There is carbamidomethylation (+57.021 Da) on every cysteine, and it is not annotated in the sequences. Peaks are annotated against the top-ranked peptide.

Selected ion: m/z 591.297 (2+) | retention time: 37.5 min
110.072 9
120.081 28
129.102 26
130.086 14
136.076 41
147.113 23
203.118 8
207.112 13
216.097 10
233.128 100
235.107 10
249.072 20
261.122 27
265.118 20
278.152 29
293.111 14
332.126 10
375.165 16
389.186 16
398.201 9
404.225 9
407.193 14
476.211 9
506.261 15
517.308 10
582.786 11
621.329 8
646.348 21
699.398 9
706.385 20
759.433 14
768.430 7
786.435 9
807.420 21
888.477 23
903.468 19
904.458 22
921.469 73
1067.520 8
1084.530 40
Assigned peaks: {"233.128": "a2", "921.469": "y8", "136.076": "imm. Y", "1084.530": "y9", "278.152": "y2", "261.122": "b2", "129.102": "y1-H2O", "147.113": "y1", "807.420": "y7", "706.385": "y6", "903.468": "y8-H2O", "389.186": "y3-H2O", "375.165": "b3", "506.261": "y4", "407.193": "y3", "130.086": "y1-NH3", "582.786": "p-NH3²⁺", "216.097": "NT internal", "476.211": "b4"}
Proposed peptides:
  PYNTSLVEMK: near certain, 99%
Mods: none
Calculated monoisotopic mass: 1180.5798 Da
Share of listed intensity explained: 65%
Protein's organism: Homo sapiens
Precursor neutral mass: 1180.579 Da

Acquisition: Species sampled: Homo sapiens. Ion dissociation was performed by HCD.